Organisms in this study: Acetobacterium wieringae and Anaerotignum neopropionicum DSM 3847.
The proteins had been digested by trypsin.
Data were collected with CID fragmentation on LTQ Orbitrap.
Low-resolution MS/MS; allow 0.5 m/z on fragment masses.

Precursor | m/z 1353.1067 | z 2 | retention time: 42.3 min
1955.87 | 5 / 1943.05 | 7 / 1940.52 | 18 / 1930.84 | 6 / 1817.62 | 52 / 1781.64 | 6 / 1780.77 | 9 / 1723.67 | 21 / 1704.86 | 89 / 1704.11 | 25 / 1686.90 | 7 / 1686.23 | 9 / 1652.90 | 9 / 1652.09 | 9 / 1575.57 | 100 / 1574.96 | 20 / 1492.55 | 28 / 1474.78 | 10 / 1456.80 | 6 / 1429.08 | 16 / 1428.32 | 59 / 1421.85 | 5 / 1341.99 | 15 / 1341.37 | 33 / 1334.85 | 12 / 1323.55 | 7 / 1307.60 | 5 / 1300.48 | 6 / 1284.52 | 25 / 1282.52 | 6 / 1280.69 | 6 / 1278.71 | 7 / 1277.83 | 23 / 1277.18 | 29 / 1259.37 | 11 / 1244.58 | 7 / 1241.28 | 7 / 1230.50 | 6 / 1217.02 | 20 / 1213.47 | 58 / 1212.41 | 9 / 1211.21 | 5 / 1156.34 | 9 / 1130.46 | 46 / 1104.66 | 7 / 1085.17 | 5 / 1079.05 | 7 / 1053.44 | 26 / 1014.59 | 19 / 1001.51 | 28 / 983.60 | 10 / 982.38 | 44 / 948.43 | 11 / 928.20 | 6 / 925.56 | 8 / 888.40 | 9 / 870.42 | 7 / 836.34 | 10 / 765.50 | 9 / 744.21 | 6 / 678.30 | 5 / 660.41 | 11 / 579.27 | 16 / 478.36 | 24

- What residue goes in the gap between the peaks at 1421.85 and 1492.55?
  That is a gap of 70.70, so it matches alanine (A) (residue mass 71.04).

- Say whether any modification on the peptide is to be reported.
  Yes. On the peptide: carbamidomethylation on C15 and carbamidomethylation on C18.

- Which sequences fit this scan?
    GSQFEEPLLEFSGAC[+57.0215]AGC[+57.0215]GETPYAK | very high

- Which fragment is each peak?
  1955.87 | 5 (?) / 1943.05 | 7 (?) / 1940.52 | 18 (?) / 1930.84 | 6 (y18) / 1817.62 | 52 (y17) / 1781.64 | 6 (b17+i) / 1780.77 | 9 (b17) / 1723.67 | 21 (b16) / 1704.86 | 89 (y16) / 1704.11 | 25 (?) / 1686.90 | 7 (?) / 1686.23 | 9 (?) / 1652.90 | 9 (?) / 1652.09 | 9 (?) / 1575.57 | 100 (y15) / 1574.96 | 20 (?) / 1492.55 | 28 (b14) / 1474.78 | 10 (b14-18) / 1456.80 | 6 (?) / 1429.08 | 16 (?) / 1428.32 | 59 (y14) / 1421.85 | 5 (b13) / 1341.99 | 15 (?) / 1341.37 | 33 (y13) / 1334.85 | 12 (?) / 1323.55 | 7 (y13-18) / 1307.60 | 5 (?) / 1300.48 | 6 (?) / 1284.52 | 25 (y12) / 1282.52 | 6 (?) / 1280.69 | 6 (?) / 1278.71 | 7 (b11+i) / 1277.83 | 23 (b11) / 1277.18 | 29 (?) / 1259.37 | 11 (b11-18) / 1244.58 | 7 (?) / 1241.28 | 7 (?) / 1230.50 | 6 (?) / 1217.02 | 20 (y22^2) / 1213.47 | 58 (y11) / 1212.41 | 9 (?) / 1211.21 | 5 (?) / 1156.34 | 9 (?) / 1130.46 | 46 (b10) / 1104.66 | 7 (?) / 1085.17 | 5 (?) / 1079.05 | 7 (y20^2) / 1053.44 | 26 (y10) / 1014.59 | 19 (y19^2) / 1001.51 | 28 (b9) / 983.60 | 10 (?) / 982.38 | 44 (y9) / 948.43 | 11 (?) / 928.20 | 6 (?) / 925.56 | 8 (y8) / 888.40 | 9 (b8) / 870.42 | 7 (b8-18) / 836.34 | 10 (?) / 765.50 | 9 (y7) / 744.21 | 6 (?) / 678.30 | 5 (b6) / 660.41 | 11 (b6-18) / 579.27 | 16 (y5) / 478.36 | 24 (y4)

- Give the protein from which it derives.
  Pyruvate:ferredoxin oxidoreductase (nifJ_3, A0A136WEC6, Anaerotignum neopropionicum), residues 800 to 824.